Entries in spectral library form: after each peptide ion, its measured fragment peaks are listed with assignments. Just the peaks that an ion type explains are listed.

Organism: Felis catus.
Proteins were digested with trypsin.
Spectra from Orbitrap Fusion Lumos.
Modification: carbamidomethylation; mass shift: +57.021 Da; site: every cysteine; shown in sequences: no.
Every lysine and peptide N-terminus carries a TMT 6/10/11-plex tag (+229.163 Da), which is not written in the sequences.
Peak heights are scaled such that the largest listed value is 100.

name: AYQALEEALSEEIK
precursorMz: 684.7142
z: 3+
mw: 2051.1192
mz: [101.071,102.055,136.075,230.169,376.275,464.269,489.359,592.327,618.401,663.365,747.444,776.448,834.475,905.490,947.556,1034.529,1105.570]
height: [13.7,15.9,15.2,77.0,100.0,8.6,56.4,19.8,28.6,61.9,24.9,47.9,38.6,34.7,11.9,31.2,23.1]
ion: ["imm. Q","imm. E","imm. Y","intact tag","y1","b2","y2","b3","y3","b4","y4","b5","y5","b6","y6","b7","b8"]
Reliability: 0.99

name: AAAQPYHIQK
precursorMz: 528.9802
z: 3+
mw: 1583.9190
mz: [101.071,110.071,223.155,230.169,251.149,273.212,301.206,372.243,376.275,377.741,398.181,443.280,484.760,486.323,487.307,504.333,507.798,523.305,523.637,541.301,543.343,571.338,617.416,668.391,754.474,803.458,814.425,831.453,917.536,968.510,1014.589]
height: [3.2,53.2,8.4,23.4,4.6,2.1,4.6,9.6,27.3,22.5,3.7,27.6,22.8,5.3,12.5,70.6,5.6,4.2,4.8,3.0,7.9,100.0,58.3,5.8,25.1,16.4,2.9,55.5,3.4,2.8,6.7]
ion: ["imm. Q","imm. H","int HI-CO","intact tag","int HI","a1","b1","b2","y1","y4^2+","int PYH","b3","b7^2+","y2-H2O","y2-NH3","y2","y6^2+","parent-NH3^3+","parent-NH3^3+ M+1","b8^2+","a4","b4","y3","b5","y4","a6","b6-NH3","b6","y5","b7","y6"]
Reliability: 0.99

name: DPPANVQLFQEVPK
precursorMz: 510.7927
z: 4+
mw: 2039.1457
mz: [101.070,102.054,120.080,228.133,230.169,237.167,258.107,261.159,276.133,345.196,376.274,380.191,389.217,405.176,415.249,442.248,473.327,572.395,610.338,701.438,724.381,823.449,934.479,951.507,1064.591,1211.664]
height: [5.4,4.8,21.7,3.8,11.6,19.5,6.4,2.2,6.5,10.3,23.9,2.7,2.7,4.7,3.9,12.8,100.0,2.1,12.4,2.0,38.4,12.5,1.8,16.2,7.2,3.0]
ion: ["imm. Q","imm. E","imm. F","int VQ","intact tag","y2^2+","int QE","int LF","int FQ","b1","y1","int PPAN","int QLF","int FQE","y5^2+","b2","y2","y3","b4","y4","b5","b6","b7-NH3","b7","b8","b9"]
Reliability: 0.99

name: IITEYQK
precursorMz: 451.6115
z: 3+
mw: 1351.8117
mz: [101.070,102.055,136.075,230.170,244.157,315.258,343.253,358.264,376.275,456.337,486.323,487.306,504.333,539.374,557.385,658.430,667.396,668.415,686.427,849.492]
height: [4.2,12.4,57.7,47.4,7.3,11.4,29.7,3.0,100.0,19.2,3.5,23.4,29.1,16.9,19.5,9.4,9.0,7.5,37.9,3.5]
ion: ["imm. Q","imm. E","imm. Y","intact tag","y2-NH3^2+","a1","b1","y1-H2O","y1","b2","y2-H2O","y2-NH3","y2","b3-H2O","b3","a4","y3","b4-H2O","b4","b5"]
Reliability: 0.95

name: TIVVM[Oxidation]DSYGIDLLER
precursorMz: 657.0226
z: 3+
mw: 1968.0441
mz: [136.075,175.118,230.170,331.218,444.302,530.328,543.369,642.438,645.354,758.443,789.471,815.459,973.522,978.521,991.527,1065.553,1180.578]
height: [45.1,15.8,54.4,13.7,28.1,37.1,100.0,84.1,23.3,16.1,13.4,82.8,12.5,39.8,12.1,16.4,16.1]
ion: ["imm. Y","y1","intact tag","b1","b2","y4","b3","b4","y5","y6","b5","y7","b7-H2O","y8","b7","y9","y10"]
Reliability: 0.99